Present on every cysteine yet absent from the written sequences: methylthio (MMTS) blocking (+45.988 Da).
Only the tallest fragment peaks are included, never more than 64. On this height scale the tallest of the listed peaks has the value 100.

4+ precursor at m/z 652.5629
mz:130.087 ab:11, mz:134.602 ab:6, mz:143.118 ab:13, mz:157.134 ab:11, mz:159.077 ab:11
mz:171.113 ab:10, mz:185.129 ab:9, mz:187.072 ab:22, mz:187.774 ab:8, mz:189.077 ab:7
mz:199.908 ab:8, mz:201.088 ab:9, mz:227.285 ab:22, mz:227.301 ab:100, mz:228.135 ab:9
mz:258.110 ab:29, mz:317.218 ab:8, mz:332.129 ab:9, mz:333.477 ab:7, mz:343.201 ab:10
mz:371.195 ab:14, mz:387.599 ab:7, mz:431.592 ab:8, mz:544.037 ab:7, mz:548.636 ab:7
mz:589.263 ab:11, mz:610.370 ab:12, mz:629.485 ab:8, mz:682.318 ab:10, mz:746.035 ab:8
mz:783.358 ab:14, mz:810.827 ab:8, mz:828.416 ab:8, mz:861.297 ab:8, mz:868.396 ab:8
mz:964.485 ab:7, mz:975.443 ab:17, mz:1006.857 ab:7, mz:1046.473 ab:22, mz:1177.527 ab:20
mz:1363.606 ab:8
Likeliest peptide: GEAIAVGIAEMTTSVMATCDHGVVAK (confidence 90%)
Mods: only the fixed ones; Chemical formula: C108H183N29O37S4; Precursor error: +0.5 ppm; Explained intensity: 44%
Fragment matches: 130.09 y1-NH3+ | 159.08 a2+ | 187.07 b2+ | 228.14 AVG internal | 258.11 b3+ | 317.22 y3+ | 332.13 AEM internal | 343.20 a4+ | 371.20 b4+ | 589.26 y11++ | 610.37 y6+ | 682.32 y13++ | 783.36 y15++ | 975.44 y9+ | 1046.47 y10+ | 1177.53 y11+ | 1363.61 y13+

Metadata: The biological source of the sample is Arabidopsis thaliana. Sample conditions: strain: Col-0; material: seedlings, 7-day-old; extract: streptavidin pull-down of biotinylated proteins, on-bead trypsin digest. The proteins were cleaved with trypsin. The peptide ions were fragmented by HCD; the mass spectrometer was Orbitrap Exploris 480.